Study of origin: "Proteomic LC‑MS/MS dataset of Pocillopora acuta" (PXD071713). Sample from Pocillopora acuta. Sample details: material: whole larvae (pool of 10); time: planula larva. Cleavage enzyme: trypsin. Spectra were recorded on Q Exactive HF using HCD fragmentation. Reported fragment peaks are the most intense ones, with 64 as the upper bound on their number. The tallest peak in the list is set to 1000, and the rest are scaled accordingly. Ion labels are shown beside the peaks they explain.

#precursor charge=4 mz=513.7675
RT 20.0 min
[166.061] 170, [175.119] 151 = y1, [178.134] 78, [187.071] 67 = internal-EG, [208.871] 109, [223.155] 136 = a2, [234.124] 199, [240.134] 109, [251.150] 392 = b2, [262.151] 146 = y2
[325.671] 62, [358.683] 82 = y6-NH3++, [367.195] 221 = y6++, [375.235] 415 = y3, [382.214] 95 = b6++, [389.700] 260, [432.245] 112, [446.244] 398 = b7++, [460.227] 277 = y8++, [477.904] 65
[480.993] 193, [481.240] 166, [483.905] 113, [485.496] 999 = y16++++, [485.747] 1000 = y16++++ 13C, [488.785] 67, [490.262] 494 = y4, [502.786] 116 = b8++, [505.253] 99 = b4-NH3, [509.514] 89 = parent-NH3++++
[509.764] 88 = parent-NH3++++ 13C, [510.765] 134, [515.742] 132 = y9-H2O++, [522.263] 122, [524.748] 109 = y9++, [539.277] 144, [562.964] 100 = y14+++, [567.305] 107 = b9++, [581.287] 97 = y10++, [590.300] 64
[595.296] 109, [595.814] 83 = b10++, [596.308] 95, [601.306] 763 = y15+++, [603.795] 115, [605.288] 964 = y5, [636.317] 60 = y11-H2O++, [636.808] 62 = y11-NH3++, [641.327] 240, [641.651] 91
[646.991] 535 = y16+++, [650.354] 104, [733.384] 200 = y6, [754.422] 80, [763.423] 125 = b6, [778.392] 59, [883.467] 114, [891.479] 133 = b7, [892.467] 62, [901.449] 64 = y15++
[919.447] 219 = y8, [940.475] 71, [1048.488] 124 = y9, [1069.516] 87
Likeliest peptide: LHDRIQQLEGEKDDLSR [0.99]
PTMs: none
Calculated mass: 2051.0396 Da
Error: +0.6 ppm
Bond coverage: 14 of 16
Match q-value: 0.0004
From protein: Uncharacterized protein (pdam_00001018, A0A3M6T619)
Protein positions: 883-899
Stretches of unproven order: R4-Q6